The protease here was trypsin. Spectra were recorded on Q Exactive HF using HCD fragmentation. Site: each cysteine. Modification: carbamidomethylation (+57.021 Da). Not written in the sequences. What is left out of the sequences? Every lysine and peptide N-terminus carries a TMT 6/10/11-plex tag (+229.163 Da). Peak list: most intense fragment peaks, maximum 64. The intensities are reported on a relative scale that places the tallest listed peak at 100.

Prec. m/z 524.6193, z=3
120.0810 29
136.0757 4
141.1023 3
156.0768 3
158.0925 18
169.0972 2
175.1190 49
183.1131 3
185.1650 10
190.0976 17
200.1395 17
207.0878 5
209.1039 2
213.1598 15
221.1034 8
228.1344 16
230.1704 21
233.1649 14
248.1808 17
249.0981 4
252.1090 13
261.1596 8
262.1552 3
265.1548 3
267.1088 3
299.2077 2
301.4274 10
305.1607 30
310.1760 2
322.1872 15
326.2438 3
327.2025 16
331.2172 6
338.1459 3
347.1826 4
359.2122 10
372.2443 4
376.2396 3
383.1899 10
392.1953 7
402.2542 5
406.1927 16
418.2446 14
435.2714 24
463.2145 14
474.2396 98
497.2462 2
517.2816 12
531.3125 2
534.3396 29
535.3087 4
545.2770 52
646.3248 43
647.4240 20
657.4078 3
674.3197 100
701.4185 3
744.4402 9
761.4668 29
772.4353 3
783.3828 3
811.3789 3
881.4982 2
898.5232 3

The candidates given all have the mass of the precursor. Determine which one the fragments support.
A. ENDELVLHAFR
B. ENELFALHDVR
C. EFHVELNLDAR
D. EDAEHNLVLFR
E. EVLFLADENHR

D, sequence EDAEHNLVLFR. Matched ions (b and y): 3 for A, 2 for B, 2 for C, 14 for D and 2 for E.

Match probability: 0.99
Identified fragments: b4 (674.3197) | b2 (474.2396) | b3 (545.2770) | y1 (175.1190) | a4 (646.3248) | y2-NH3 (305.1607) | y4 (534.3396) | y6 (761.4668) | imm F (120.0810) | y3 (435.2714) | cleaved tag (230.1704) | y5 (647.4240) | y1-NH3 (158.0925) | int(NL-CO) (200.1395) | int(NLV) (327.2025) | b5²⁺ (406.1927) | int(NL) (228.1344) | y2 (322.1872) | int(LV) (213.1598) | y3-NH3 (418.2446) | int(LF-CO) (233.1649) | b6²⁺ (463.2145) | int(HN) (252.1090) | a3 (517.2816) | int(LV-CO) (185.1650) | b1 (359.2122) | y6-NH3 (744.4402) | int(LF) (261.1596) | a1 (331.2172) | int(EH-H2O) (249.0981) | int(LVL) (326.2438) | int(EH) (267.1088) | y7 (898.5232) | int(AEH) (338.1459) | a5 (783.3828) | b5 (811.3789) | y7-NH3 (881.4982)